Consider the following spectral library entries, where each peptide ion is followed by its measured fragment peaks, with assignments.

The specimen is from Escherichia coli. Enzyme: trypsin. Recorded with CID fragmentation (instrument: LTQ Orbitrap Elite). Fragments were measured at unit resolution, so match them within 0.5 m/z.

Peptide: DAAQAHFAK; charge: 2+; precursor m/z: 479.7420
146.92 , 11 (y1)
158.92 , 5 (a2)
182.92 , 5
186.85 , 9 (b2)
196.87 , 2
213.00 , 3
217.96 , 3 (y2)
225.06 , 3
228.01 , 10
228.94 , 5
239.91 , 4 (b3-H2O)
242.09 , 2
243.25 , 2
246.04 , 100
247.03 , 13
254.04 , 4
257.94 , 6 (b3)
303.09 , 3
304.15 , 2
313.25 , 5
341.07 , 5
358.97 , 3
361.04 , 4
361.87 , 6
365.06 , 9 (y3)
367.03 , 4
385.08 , 3
386.59 , 7
387.40 , 2
403.19 , 5
422.19 , 4
440.10 , 4 (b5-NH3)
452.10 , 4
457.33 , 5
461.08 , 5
462.17 , 3
470.43 , 24 (p-H2O^2)
471.46 , 4
473.49 , 4
502.15 , 7 (y4)
515.25 , 2
531.22 , 3
538.23 , 3
573.24 , 9 (y5)
574.31 , 2 (y5+i)
582.53 , 2
587.31 , 3
594.22 , 2 (b6)
597.21 , 5
604.23 , 3
616.16 , 8
617.17 , 5
701.32 , 2 (y6)
712.16 , 95
713.17 , 36
714.14 , 8
716.24 , 3
722.21 , 4
741.37 , 4
772.13 , 4
773.21 , 2
793.26 , 3
811.24 , 5
812.20 , 5
Posterior probability: 0.99

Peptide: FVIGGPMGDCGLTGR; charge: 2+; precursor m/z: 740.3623
219.08 , 37 (a2)
247.12 , 65 (b2)
262.08 , 12
272.19 , 11
275.05 , 51
276.23 , 14
303.14 , 12
304.05 , 25
315.15 , 16 (y3-H2O)
318.20 , 13
333.05 , 54 (y3)
347.26 , 14
360.09 , 31 (b3)
361.08 , 37 (y7^2)
386.20 , 11
401.27 , 15
403.18 , 19
412.82 , 11
417.15 , 15 (b4)
429.25 , 13 (y4-NH3)
446.39 , 33 (y4)
466.33 , 12
474.34 , 19 (b5)
484.23 , 16
513.25 , 13
546.29 , 15
606.30 , 26 (y6)
617.55 , 72 (y13^2)
630.29 , 12
663.37 , 64
675.43 , 11
684.48 , 17
697.58 , 15
702.29 , 25 (b7)
719.30 , 19
721.27 , 34 (y7)
723.28 , 17
730.84 , 19
778.41 , 46 (y8)
779.38 , 22 (y8+i)
788.34 , 14
803.74 , 13
805.34 , 18
881.45 , 16
904.37 , 34
932.46 , 11
941.76 , 14
994.47 , 18
1006.44 , 90 (y10)
1007.39 , 46 (y10+i)
1008.43 , 12
1063.32 , 65 (y11)
1064.28 , 22 (y11+i)
1065.30 , 11
1066.95 , 12
1120.40 , 100 (y12)
1121.57 , 35 (y12+i)
1146.55 , 11
1175.52 , 33
1176.45 , 47
1177.74 , 12
1206.58 , 11
1233.50 , 19 (y13)
1234.71 , 19
Posterior probability: 0.99